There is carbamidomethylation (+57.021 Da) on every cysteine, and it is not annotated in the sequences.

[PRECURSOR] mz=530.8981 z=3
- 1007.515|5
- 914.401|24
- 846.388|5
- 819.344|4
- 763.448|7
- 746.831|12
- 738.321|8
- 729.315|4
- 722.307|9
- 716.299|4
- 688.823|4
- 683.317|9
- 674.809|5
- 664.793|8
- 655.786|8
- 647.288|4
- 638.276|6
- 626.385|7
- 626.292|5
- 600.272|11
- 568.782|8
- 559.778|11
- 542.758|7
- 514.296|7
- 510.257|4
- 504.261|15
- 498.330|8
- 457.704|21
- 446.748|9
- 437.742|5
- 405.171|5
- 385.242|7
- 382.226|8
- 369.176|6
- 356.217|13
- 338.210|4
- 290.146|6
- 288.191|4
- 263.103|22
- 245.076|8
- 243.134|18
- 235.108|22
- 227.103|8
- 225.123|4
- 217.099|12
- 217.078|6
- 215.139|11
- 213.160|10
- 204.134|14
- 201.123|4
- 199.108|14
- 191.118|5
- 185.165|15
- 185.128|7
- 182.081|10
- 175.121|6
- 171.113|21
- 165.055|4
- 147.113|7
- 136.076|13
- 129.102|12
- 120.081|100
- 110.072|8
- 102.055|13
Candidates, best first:
1. FDEN[Deamidated]GLPTHDMEGK | 0.99
Formula: C67H99N17O26S
Mass error: +3.6 ppm
Share of listed intensity explained: 43%
Protein's organism: Homo sapiens
Observed mass: 1589.672 Da
Order not fixed by the main ion series: G5-L6, P7-T8, H9-E12
Peak identities: 147.113 [y_1+], 204.134 [y_2+], 716.299 [y_6+], 914.401 [y_8+], 457.704 [y_8++], 542.758 [y_10++], 600.272 [y_11++], 664.793 [y_12++], 722.307 [y_13++], 263.103 [b_2+], 129.102 [y_1-H2O+], 655.786 [y_12-H2O++], 235.108 [a_2+], 102.055 [imm E], 110.072 [imm H], 120.081 [imm F]

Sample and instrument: The sample derives from Homo sapiens. Sample conditions: material: prostate tissue (FFPE); method: Super-SILAC spike-in, Q Exactive; extract: whole cell protein extract, FASP, SAX fractionated. Peptides were produced with trypsin as the protease. Fragmentation type: HCD.